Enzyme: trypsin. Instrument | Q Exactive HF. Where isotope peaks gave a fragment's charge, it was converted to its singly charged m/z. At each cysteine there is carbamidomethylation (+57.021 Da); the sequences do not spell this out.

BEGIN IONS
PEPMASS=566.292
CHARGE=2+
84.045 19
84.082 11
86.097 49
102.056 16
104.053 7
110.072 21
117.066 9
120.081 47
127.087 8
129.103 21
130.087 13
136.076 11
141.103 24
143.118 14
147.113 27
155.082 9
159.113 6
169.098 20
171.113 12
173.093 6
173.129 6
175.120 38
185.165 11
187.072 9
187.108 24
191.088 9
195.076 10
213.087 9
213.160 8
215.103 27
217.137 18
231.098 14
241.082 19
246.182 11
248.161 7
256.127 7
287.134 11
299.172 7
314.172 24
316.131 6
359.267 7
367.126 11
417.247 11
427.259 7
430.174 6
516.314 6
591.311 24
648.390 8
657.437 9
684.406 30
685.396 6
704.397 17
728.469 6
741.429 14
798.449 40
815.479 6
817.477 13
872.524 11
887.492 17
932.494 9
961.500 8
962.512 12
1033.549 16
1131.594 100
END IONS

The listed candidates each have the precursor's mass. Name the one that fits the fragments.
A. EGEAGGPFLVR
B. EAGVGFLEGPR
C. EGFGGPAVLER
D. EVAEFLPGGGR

Option C, EGFGGPAVLER. Ion matches (b and y): 2 for A, 1 for B, 7 for C and 1 for D.

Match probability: 99%
Fragment annotation:
84.045: E-H2O immonium
86.097: L/I immonium
102.056: a(1)
120.081: F immonium
175.120: y(1)
187.072: b(2)
287.134: y(2)-NH3
316.131: b(3)-H2O
417.247: y(3)
430.174: b(5)-H2O
516.314: y(4)
684.406: y(6)
741.429: y(7)
798.449: y(8)